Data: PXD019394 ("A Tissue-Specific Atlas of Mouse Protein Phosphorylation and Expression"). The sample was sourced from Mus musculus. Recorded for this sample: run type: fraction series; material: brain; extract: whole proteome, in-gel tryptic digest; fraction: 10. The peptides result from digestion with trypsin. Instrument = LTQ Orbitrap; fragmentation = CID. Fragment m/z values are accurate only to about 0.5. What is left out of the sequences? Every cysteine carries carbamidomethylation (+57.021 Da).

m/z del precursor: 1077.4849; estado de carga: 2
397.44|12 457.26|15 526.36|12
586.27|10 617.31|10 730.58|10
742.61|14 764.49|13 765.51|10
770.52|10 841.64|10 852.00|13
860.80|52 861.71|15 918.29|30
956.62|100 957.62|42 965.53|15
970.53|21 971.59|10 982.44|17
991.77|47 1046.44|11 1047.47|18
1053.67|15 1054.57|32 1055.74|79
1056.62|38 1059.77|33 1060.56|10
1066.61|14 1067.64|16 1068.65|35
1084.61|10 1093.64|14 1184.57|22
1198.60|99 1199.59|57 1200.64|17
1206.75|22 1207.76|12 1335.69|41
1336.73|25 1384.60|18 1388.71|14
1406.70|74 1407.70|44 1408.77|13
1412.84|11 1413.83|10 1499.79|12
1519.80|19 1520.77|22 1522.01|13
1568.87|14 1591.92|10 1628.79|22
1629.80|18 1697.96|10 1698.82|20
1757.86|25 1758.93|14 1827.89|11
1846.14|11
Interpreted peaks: y4 = 526.36, y8 = 956.62, y10 +LD = 1184.57, y12 +AE = 1384.60, y14 +AI = 1568.87, y15 +E = 1697.96, y16(2+) +D[Cation:Na] = 918.29, y17(2+) +F = 991.77, b4 = 457.26, b5 +E = 586.27, b7 +AI = 770.52, b9 +AE = 970.53, b11 +LD = 1198.60, b13 +TL = 1412.84, b14 +S = 1499.79, b15 +E = 1628.79, b16 +E = 1757.86, y9-NH3 = 1054.57, prec-H2O(2+) = 1068.65, y8 iso1 = 957.62, b9 iso1 = 971.59, b11 iso1 = 1199.59, b13 iso1 = 1413.83, b15 iso1 = 1629.80, b16 iso1 = 1758.93
Proposed sequence: TAFDEAIAELDTLSEESYK with a sodium ion in place of a proton (+21.982 Da) (unlocalised)
Assignment confidence: 90%
From protein: 14-3-3 protein zeta/delta (Ywhaz, P63101)
Protein's organism: Mus musculus
Observed mass: 2152.955 Da